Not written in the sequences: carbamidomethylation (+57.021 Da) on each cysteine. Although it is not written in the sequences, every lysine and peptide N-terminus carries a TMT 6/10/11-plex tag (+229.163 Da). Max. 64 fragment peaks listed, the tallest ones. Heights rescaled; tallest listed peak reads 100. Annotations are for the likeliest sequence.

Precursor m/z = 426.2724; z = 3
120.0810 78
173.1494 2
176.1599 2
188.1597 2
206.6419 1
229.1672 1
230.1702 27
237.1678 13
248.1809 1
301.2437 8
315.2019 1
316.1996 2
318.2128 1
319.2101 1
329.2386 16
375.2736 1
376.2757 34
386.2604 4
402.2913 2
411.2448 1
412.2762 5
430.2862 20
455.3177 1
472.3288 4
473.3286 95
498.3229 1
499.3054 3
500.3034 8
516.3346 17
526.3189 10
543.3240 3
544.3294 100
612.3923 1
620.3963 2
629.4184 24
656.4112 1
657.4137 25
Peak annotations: 544.3294 = b3; 473.3286 = y2; 120.0810 = imm. F; 376.2757 = y1; 230.1702 = cleaved tag; 657.4137 = b4; 629.4184 = a4; 430.2862 = b2; 516.3346 = a3; 329.2386 = b1; 237.1678 = y2(2+); 526.3189 = b3-18; 301.2437 = a1; 412.2762 = b2-18; 402.2913 = a2; 620.3963 = y3; 455.3177 = y2-18
Best hit: VTNIFPK, 0.99
PTMs: only the fixed ones | Backbone bonds with an ion: 6 of 6 | From protein: Dolichyl-diphosphooligosaccharide--protein glycosyltransferase subunit STT3B (STT3B, Q8TCJ2) | Location: 787-793 | Organism: Homo sapiens | Precursor neutral mass: 1275.795 Da

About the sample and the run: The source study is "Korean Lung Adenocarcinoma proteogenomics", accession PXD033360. organism=Homo sapiens. Conditions of this sample: material: lung tissue; clinical group: never-smoker lung adenocarcinoma without EGFR or ALK alteration; extract: tryptic peptides, high-pH reversed-phase fraction, global proteome; fraction: 3. For digestion, trypsin was used. Instrument = Q Exactive; fragmentation = HCD.